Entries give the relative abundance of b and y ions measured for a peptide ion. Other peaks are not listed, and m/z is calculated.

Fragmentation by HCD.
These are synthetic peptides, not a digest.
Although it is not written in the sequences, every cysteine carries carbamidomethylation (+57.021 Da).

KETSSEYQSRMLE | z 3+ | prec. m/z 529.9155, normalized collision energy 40
1) 148.060|100 (y1)
2) 258.145|18 (b2)
3) 261.145|12 (y2)
4) 359.193|5 (b3)
5) 392.185|1 (y3)
6) 446.225|7 (b4)
7) 533.257|12 (b5)
8) 548.286|9 (y4)
9) 598.781|19 (b10^2)
10) 635.318|77 (y5)
11) 662.299|34 (b6)
12) 664.301|5 (b11^2)
13) 763.377|39 (y6)
14) 825.362|4 (b7)
15) 926.440|8 (y7)

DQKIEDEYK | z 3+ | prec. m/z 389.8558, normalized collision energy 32
1) 147.113|68 (y1)
2) 244.093|17 (b2)
3) 277.626|2 (y4^2)
4) 310.176|100 (y2)
5) 372.188|5 (b3)
6) 439.219|20 (y3)
7) 462.737|9 (y7^2)
8) 485.272|9 (b4)
9) 554.246|48 (y4)
10) 614.314|2 (b5)
11) 683.288|34 (y5)
12) 796.372|24 (y6)

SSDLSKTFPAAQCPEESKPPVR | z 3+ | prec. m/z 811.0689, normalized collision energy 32
1) 175.071|5 (b2)
2) 175.119|9 (y1)
3) 290.098|22 (b3)
4) 371.240|7 (y3)
5) 403.182|4 (b4)
6) 406.735|3 (y7^2)
7) 468.293|65 (y4)
8) 471.256|2 (y8^2)
9) 482.243|2 (b9^2)
10) 490.214|8 (b5)
11) 517.761|3 (b10^2)
12) 519.783|28 (y9^2)
13) 553.280|4 (b11^2)
14) 596.388|8 (y5)
15) 599.798|16 (y10^2)
16) 618.309|3 (b6)
17) 663.827|3 (y11^2)
18) 683.420|20 (y6)
19) 697.324|3 (b13^2)
20) 699.346|2 (y12^2)
21) 719.357|10 (b7)
22) 734.864|3 (y13^2)
23) 783.391|21 (y14^2)
24) 812.462|19 (y7)
25) 856.925|5 (y15^2)
26) 866.425|17 (b8)
27) 907.449|2 (y16^2)
28) 941.505|10 (y8)
29) 971.496|4 (y17^2)
30) 1015.012|3 (y18^2)
31) 1034.515|9 (b10)
32) 1038.558|100 (y9)
33) 1105.552|11 (b11)
34) 1129.044|3 (b21^2)
35) 1198.589|25 (y10)
36) 1233.611|5 (b12)
37) 1326.647|6 (y11)
38) 1393.642|2 (b13)
39) 1397.684|7 (y12)
40) 1468.721|4 (y13)
41) 1565.774|7 (y14)

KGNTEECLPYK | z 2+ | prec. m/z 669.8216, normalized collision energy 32
1) 147.113|28 (y1)
2) 186.124|5 (b2)
3) 300.167|5 (b3)
4) 310.176|25 (y2)
5) 330.153|1 (b6^2)
6) 407.229|100 (y3)
7) 410.169|4 (b7^2)
8) 466.711|1 (b8^2)
9) 515.237|2 (b9^2)
10) 520.313|9 (y4)
11) 530.257|6 (b5)
12) 659.299|11 (b6)
13) 680.344|10 (y5)
14) 809.386|13 (y6)
15) 819.330|23 (b7)
16) 932.414|65 (b8)
17) 938.429|13 (y7)
18) 1029.467|4 (b9)
19) 1039.476|11 (y8)
20) 1153.519|9 (y9)
21) 1192.530|11 (b10)
22) 1210.541|37 (y10)

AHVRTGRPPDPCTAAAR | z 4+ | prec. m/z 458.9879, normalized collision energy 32
1) 175.119|22 (y1)
2) 209.103|15 (b2)
3) 232.640|1 (b4^2)
4) 246.156|9 (y2)
5) 317.193|29 (y3)
6) 363.197|58 (b10^3)
7) 373.684|3 (y7^2)
8) 388.230|40 (y4)
9) 389.725|5 (b7^2)
10) 395.548|4 (b11^3)
11) 489.278|42 (y5)
12) 509.260|10 (y14^3)
13) 542.283|25 (y15^3)
14) 544.291|100 (b10^2)
15) 587.969|8 (y16^3)
16) 592.818|14 (b11^2)
17) 606.301|7 (y11^2)
18) 649.309|7 (y6)
19) 672.833|17 (b12^2)
20) 723.357|8 (b13^2)
21) 746.361|39 (y7)

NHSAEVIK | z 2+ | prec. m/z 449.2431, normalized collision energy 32
1) 147.113|100 (y1)
2) 252.109|94 (b2)
3) 260.197|36 (y2)
4) 339.141|16 (b3)
5) 359.265|12 (y3)
6) 392.222|59 (y7^2)
7) 410.178|10 (b4)
8) 488.308|5 (y4)
9) 539.221|60 (b5)
10) 559.345|20 (y5)
11) 638.289|74 (b6)
12) 646.377|99 (y6)
13) 751.373|6 (b7)